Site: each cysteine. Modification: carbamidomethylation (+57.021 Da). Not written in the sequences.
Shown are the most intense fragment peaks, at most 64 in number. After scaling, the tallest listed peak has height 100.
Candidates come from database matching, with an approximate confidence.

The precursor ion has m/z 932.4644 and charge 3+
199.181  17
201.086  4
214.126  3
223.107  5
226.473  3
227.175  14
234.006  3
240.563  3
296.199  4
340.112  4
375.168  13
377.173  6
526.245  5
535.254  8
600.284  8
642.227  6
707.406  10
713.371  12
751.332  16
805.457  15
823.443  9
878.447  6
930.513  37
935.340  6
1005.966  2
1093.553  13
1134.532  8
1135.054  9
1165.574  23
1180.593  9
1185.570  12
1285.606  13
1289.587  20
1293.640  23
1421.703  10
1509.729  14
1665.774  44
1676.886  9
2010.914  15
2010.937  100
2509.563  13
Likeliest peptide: LLAETGSLPFEESGAGASSAN[+0.9840]SGSIGTKR (probable)
Modified residues: deamidation on N21 | Elemental formula: C117H191N33O46 | Error: +3.3 ppm | Matched intensity: 38% | Protein: TATA-binding protein-associated factor (TAF14, A0A1D8PH31) | Organism: Candida albicans | Stretches of unproven order: A3-T5, G6-L8, P9-S13, G14-A15, G16-A17, S18-N21, S22-R29
Matched peaks: 199.181 = a(2); 227.175 = b(2); 805.457 = y(8); 1005.966 = y(21)²⁺; 1134.532 = y(24)²⁺; 1165.574 = y(12); 1293.640 = y(14); 1421.703 = y(16); 2010.937 = y(21)

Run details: Source species: Candida albicans. Experimental condition: strain: T0; genotype: wild type; material: cells; medium: YPD; time: exponential phase (OD 1.0-1.5). Digestion protease: trypsin. What were the spectra measured on? Q Exactive.